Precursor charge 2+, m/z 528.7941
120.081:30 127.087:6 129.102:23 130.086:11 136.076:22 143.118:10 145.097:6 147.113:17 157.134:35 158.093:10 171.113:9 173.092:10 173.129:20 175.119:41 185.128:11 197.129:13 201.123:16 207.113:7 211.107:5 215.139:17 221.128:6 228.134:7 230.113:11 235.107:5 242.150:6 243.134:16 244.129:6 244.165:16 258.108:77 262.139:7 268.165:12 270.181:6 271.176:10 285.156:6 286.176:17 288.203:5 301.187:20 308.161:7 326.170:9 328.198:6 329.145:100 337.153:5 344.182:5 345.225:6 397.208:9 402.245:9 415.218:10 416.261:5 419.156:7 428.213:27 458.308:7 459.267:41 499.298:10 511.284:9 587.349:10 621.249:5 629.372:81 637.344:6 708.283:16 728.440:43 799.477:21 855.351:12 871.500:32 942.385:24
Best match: (+43.01)-DVAVVAGGLGR
Chance of being right: 95%
Other possibilities: none close
Calculated mass: 1055.5724 Da | Error: +1.2 ppm | Cleavages seen: 7 of 10 | Source protein: V-type proton ATPase subunit S1 (ATP6AP1, Q15904) | Neutral mass: 1055.574 Da
Ions assigned: 175.119 y1, 345.225 y3, 402.245 y4, 459.267 y5, 629.372 y7, 728.440 y8, 799.477 y9, 258.108 b2, 329.145 b3, 428.213 b4, 158.093 y1-NH3, 328.198 y3-NH3, 230.113 a2, 143.118 internal VA-CO, 171.113 internal VA, 228.134 internal VAG, 270.181 internal VAV, 285.156 internal VAGG

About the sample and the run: The sample originates from Homo sapiens. Recorded for this sample: clinical group: histologically normal; time: fetal; material: brain; extract: basic reversed-phase peptide fractionation; method: basic reversed-phase fractionation, LTQ Orbitrap Elite; fraction: 03. The proteins had been digested by trypsin. The spectra were recorded with HCD fragmentation.